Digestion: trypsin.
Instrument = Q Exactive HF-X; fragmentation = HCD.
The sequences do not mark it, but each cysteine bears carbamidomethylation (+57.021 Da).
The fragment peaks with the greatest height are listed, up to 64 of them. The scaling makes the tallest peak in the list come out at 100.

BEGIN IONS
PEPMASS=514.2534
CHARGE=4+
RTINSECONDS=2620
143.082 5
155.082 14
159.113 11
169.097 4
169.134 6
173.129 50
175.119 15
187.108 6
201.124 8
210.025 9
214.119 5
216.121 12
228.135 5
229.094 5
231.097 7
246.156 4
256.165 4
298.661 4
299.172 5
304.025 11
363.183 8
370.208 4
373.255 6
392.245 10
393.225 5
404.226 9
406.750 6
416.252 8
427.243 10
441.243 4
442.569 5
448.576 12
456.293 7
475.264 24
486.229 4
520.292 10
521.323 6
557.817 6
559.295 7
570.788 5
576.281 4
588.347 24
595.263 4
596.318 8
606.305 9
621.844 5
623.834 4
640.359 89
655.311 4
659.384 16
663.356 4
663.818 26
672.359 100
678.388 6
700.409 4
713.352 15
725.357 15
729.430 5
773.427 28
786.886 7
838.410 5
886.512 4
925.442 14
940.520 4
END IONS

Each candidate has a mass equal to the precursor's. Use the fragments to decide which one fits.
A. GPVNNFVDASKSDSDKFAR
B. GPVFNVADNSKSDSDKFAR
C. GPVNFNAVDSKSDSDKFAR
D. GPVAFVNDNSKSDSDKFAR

Answer: A, GPVNNFVDASKSDSDKFAR. Matching the b and y ions to the spectrum gives 12 for A, 8 for B, 9 for C and 8 for D.

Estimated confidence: confident, 99%
What each peak is: 155.082 (b2), 175.119 (y1), 246.156 (y2), 393.225 (y3), 521.323 (y4), 570.788 (y10^2), 606.305 (y11^2), 655.311 (y12-NH3^2), 663.818 (y12^2), 713.352 (y13^2), 786.886 (y14^2), 838.410 (y7), 925.442 (y8)
Probably co-isolated: AALNALASAAR/2 at m/z 514.80, with 143.082 (b2), 256.165 (b3), 370.208 (b4), 404.226 (y4), 441.243 (b5), 475.264 (y5), 588.347 (y6), 659.384 (y7), 773.427 (y8), 886.512 (y9)